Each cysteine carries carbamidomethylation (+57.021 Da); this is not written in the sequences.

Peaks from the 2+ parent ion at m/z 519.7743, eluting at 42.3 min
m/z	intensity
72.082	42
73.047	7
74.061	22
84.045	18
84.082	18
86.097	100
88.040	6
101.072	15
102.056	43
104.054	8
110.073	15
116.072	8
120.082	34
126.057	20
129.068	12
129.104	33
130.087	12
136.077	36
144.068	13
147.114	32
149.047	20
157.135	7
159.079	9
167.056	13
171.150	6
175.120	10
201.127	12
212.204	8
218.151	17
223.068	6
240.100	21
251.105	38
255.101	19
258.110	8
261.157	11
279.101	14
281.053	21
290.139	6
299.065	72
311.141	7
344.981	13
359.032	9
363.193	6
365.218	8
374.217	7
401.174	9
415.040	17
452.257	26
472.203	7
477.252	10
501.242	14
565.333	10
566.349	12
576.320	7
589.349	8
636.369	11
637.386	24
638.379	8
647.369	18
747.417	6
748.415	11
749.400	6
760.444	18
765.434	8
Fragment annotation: 72.082 imm V; 84.082 imm K-NH3; 86.097 imm L/I; 88.040 a1; 129.104 y1-H2O; 130.087 y1-NH3; 136.077 imm Y; 147.114 y1; 251.105 a2; 279.101 b2; 477.252 y4; 576.320 y5; 760.444 y7
Peptide candidates:
- DYLAVCGLK (prob. 0.70)
Neutral mass: 1037.534 Da

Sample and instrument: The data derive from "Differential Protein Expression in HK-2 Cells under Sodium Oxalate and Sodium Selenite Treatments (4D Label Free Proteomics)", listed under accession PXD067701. Source organism: Homo sapiens. The sample: strain: HK-2; material: cells. For digestion, trypsin was used. Recorded with HCD fragmentation (instrument: Q Exactive).